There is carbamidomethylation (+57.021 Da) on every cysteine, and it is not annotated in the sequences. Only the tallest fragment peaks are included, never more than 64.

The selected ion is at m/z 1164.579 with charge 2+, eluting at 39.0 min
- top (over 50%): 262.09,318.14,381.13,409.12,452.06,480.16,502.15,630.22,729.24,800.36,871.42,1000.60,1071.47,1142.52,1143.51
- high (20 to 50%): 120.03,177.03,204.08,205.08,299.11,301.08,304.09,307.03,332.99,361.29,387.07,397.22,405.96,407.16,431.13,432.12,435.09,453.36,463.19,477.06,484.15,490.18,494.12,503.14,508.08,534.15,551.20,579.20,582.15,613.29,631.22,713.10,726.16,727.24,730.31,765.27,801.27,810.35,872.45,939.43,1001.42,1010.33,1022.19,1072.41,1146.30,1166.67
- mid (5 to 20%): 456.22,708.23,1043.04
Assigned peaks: 120.03: imm F; 177.03: a2; 204.08: y2; 205.08: b2; 262.09: b3; 318.14: y3; 381.13: a4; 409.12: b4; 431.13: y4; 480.16: a5; 484.15: y5-H2O; 490.18: b5-H2O; 502.15: y5; 508.08: b5; 551.20: a6; 579.20: b6; 630.22: y6; 708.23: b7-H2O; 726.16: b7; 729.24: y7; 730.31: y7 M+1; 800.36: y8; 801.27: y8 M+1; 871.42: y9; 872.45: y9 M+1; 1000.60: y10; 1001.42: y10 M+1; 1071.47: y11; 1072.41: y11 M+1; 1142.52: y12
Match: GFGFVAFETTEAAEAAVQALNGK (firm)
Mods: none
Intensity explained: 60%
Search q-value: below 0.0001
Protein: Polyadenylate-binding protein (pAbp, P21187)
Location: 224-246

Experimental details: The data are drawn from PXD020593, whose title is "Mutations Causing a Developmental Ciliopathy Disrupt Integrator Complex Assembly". The study covers Drosophila melanogaster and Homo sapiens. Recorded for this sample: strain: S2. Enzyme used for proteolysis: trypsin. MS instrument: Orbitrap Fusion. Fragment m/z values are accurate only to about 0.5.